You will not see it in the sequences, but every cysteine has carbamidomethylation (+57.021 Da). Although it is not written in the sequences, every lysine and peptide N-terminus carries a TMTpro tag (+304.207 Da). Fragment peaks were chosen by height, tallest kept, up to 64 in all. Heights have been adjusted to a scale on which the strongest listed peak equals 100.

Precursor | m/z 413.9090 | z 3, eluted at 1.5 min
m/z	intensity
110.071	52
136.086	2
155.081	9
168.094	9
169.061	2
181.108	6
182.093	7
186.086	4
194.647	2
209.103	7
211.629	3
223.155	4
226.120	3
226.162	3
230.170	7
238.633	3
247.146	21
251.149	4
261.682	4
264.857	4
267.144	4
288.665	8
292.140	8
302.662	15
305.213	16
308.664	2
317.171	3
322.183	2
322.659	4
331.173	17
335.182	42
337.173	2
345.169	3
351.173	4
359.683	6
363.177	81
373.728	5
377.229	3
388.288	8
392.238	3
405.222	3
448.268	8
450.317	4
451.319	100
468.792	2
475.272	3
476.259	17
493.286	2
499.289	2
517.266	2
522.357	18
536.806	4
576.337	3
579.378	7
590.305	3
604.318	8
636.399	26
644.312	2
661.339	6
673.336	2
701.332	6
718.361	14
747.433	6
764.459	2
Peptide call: DGSPGAK
Estimated probability: 0.50
Matched peaks:
110.071	52	none
136.086	2	none
155.081	9	none
168.094	9	none
169.061	2	none
181.108	6	none
182.093	7	none
186.086	4	none
194.647	2	none
209.103	7	none
211.629	3	none
223.155	4	none
226.120	3	int. PGA
226.162	3	y1^2
230.170	7	none
238.633	3	none
247.146	21	none
251.149	4	none
261.682	4	y2^2
264.857	4	none
267.144	4	none
288.665	8	none
292.140	8	none
302.662	15	none
305.213	16	cleaved tag
308.664	2	none
317.171	3	none
322.183	2	none
322.659	4	none
331.173	17	none
335.182	42	none
337.173	2	none
345.169	3	none
351.173	4	none
359.683	6	none
363.177	81	none
373.728	5	y5-NH3^2
377.229	3	none
388.288	8	none
392.238	3	none
405.222	3	none
448.268	8	none
450.317	4	none
451.319	100	y1
468.792	2	none
475.272	3	none
476.259	17	none
493.286	2	none
499.289	2	none
517.266	2	none
522.357	18	y2
536.806	4	none
576.337	3	none
579.378	7	y3
590.305	3	none
604.318	8	none
636.399	26	none
644.312	2	none
661.339	6	b4
673.336	2	none
701.332	6	none
718.361	14	b5
747.433	6	none
764.459	2	none

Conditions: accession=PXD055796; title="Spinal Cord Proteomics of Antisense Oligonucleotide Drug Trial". Sampled organism(s): Homo sapiens. Conditions of this sample: run type: fraction series; material: spinal cord tissue; extract: high-pH reversed-phase peptide fraction; fraction: 57. The peptides come from proteins digested with trypsin. MS/MS on Orbitrap Astral, fragmentation by HCD.